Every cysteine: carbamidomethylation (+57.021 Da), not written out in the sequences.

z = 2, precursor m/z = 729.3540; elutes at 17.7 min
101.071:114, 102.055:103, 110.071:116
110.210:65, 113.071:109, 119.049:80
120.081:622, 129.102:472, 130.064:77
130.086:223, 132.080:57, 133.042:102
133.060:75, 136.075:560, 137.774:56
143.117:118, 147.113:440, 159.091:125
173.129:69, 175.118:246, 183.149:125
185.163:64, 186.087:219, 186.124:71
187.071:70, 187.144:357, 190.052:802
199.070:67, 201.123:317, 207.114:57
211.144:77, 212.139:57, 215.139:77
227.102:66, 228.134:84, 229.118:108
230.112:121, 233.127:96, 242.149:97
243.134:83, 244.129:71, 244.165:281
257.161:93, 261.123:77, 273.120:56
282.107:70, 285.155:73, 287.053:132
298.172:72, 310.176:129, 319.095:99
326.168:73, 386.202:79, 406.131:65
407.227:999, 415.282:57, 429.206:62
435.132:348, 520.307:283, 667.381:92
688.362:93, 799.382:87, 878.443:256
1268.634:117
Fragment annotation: 147.113 [y1] | 310.176 [y2] | 407.227 [y3] | 520.307 [y4] | 667.381 [y5] | 1268.634 [y11] | 190.052 [b1] | 319.095 [b2] | 406.131 [b3] | 129.102 [y1-18] | 130.086 [y1-17] | 183.149 [int. LP-28] | 211.144 [int. LP] | 233.127 [int. PY-28] | 242.149 [int. QI] | 261.123 [int. PY] | 273.120 [int. GSQ] | 386.202 [int. GSQI] | 101.071 [Imm-Q] | 102.055 [Imm-E] | 120.081 [Imm-F] | 136.075 [Imm-Y]
Suggested sequence: (+42.01)-M(+15.99)ESGSQIFLPYK
Confidence in the match: very high, 99%
Elemental formula: C66H100N14O21S
Calculated monoisotopic mass: 1456.6908 Da
Backbone bonds with an ion: 8 of 11
Protein's organism: Dictyostelium discoideum
Observed mass: 1456.693 Da
Order not fixed by the main ion series: G4-I7

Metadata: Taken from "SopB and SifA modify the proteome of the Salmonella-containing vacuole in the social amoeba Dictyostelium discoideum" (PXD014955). The study covers Dictyostelium discoideum and Salmonella enterica subsp. enterica serovar Typhimurium str. 14028S. Sample details: fraction: gel slice 7. Proteolysis was carried out with trypsin. MS/MS on Q Exactive, fragmentation by HCD.